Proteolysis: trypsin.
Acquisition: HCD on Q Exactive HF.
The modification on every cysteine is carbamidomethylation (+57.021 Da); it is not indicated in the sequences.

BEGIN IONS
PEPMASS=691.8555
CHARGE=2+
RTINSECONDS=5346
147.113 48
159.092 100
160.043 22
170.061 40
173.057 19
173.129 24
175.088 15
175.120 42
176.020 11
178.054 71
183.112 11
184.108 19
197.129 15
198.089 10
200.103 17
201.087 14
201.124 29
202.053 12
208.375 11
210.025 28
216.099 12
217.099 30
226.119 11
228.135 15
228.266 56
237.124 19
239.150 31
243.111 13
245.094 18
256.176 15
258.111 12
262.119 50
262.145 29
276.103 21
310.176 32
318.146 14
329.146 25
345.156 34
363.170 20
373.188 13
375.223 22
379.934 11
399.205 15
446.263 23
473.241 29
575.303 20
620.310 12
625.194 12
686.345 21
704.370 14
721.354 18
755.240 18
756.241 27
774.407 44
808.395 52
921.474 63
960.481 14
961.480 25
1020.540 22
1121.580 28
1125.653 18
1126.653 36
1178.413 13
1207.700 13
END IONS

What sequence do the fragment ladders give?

Converting the precursor at m/z 691.8555 (2+) to neutral mass gives 1381.696 Da.

Reading the y ions from the C-terminus, with water plus a proton (19.018) as the start:
y1 147.113: +128.095 = K
y2 310.176: +163.063 = Y
y3 473.241: +163.065 = Y
y4 620.310: +147.069 = F
y5 721.354: +101.044 = T
y6 808.395: +87.041 = S
y7 921.474: +113.079 = L/I
y8 1020.540: +99.066 = V
y9 1121.580: +101.040 = T
From the final y ion to the full peptide (MH+): 261.12 = a gap that may be F + N (this step gives no order)

b ladder as read from the N-terminus, with a proton (1.007) as the base:
b2 262.119: +261.112 = a gap that may be F + N (this step gives no order)
b3 363.170: +101.051 = T

These steps get as far as [261.112]TVLSTFYYK, leaving the gaps open. I and L are not distinguished.

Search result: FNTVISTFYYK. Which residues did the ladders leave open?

- FN: calculated 261.111, observed 261.112
Whole peptide: calculated 1381.692 Da, measured 1381.696.

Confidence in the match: confident, 99%
What each peak is: 147.113 = y1; 310.176 = y2; 473.241 = y3; 620.310 = y4; 721.354 = y5; 808.395 = y6; 921.474 = y7; 1020.540 = y8; 1121.580 = y9; 262.119 = b2; 363.170 = b3; 245.094 = b2-17; 345.156 = b3-18